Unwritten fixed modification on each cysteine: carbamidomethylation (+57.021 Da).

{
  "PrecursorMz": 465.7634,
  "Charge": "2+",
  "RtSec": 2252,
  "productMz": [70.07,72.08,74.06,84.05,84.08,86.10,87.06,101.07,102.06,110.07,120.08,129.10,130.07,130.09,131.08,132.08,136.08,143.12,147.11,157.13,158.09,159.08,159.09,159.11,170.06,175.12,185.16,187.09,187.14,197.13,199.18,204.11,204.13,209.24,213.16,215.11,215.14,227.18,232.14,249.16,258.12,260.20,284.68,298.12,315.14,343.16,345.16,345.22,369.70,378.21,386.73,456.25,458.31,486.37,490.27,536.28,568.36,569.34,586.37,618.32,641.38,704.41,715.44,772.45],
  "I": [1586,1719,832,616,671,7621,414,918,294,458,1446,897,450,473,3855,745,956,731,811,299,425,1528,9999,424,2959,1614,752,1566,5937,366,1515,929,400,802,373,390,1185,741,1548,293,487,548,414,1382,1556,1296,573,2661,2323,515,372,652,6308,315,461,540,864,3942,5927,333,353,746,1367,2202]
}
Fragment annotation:
mz,ion
84.05,Q-NH3 immonium
86.10,L/I immonium
101.07,Q immonium
131.08,a2
158.09,y1-NH3
159.08,b2
159.09,W immonium
175.12,y1
199.18,int(LL-CO)
215.11,y2-NH3
227.18,int(LL)
232.14,y2
258.12,int(AW)
315.14,int(WQ)
345.16,b3
345.22,y3
378.21,y6-NH3 2+
386.73,y6 2+
458.31,y4
569.34,y5-NH3
586.37,y5
772.45,y6
Ranked matches:
1. SAWQLLGR: 0.99
Mods: none | Source protein: Putative coatomer protein complex, subunit alpha (TGGT1_240650, A0A125YGM0) | Location: 728-735 | Precursor neutral mass: 929.512 Da

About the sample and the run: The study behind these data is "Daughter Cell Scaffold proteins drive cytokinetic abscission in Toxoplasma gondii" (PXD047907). Sample organism: Toxoplasma gondii GT1. Conditions of this sample: material: tachyzoites. Proteolytic enzyme: trypsin. Instrument | Q Exactive.